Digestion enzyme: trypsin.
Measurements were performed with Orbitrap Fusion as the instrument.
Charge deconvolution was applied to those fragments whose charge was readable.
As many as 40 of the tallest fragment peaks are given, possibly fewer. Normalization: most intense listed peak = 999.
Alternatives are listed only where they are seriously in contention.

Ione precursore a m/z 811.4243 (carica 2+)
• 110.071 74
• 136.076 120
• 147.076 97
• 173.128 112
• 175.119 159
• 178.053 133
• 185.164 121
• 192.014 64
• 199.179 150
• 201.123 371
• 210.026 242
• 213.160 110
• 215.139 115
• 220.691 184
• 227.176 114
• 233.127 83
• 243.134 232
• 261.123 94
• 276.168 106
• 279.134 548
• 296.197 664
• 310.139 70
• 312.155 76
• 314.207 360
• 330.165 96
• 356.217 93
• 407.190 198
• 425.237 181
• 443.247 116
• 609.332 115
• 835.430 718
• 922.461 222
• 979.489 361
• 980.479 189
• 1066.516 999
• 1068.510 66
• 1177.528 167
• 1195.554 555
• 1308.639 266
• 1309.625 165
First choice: LSILESGSPEYAVTR
Confidence in the match: near certain, 99%
Molecular formula: C71H116N18O25
Calculated mass: 1620.8359 Da
Share of listed intensity explained: 69%
Cleavages seen: 10 of 14
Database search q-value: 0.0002
Observed mass: 1620.834 Da
Stretches of unproven order: L1-S2, P9-E10, Y11-V13
Ion assignments: imm(Y) (136.076) | a2 (173.128) | y1 (175.119) | IL-CO internal (199.179) | b2 (201.123) | LE-CO internal (215.139) | IL internal (227.176) | LE internal (243.134) | y2 (276.168) | b3-H2O (296.197) | LES-H2O internal (312.155) | b3 (314.207) | LES internal (330.165) | ILE internal (356.217) | SILE internal (443.247) | y5 (609.332) | y7 (835.430) | y8 (922.461) | y9 (979.489) | y10 (1066.516) | y11 (1195.554) | y12 (1308.639)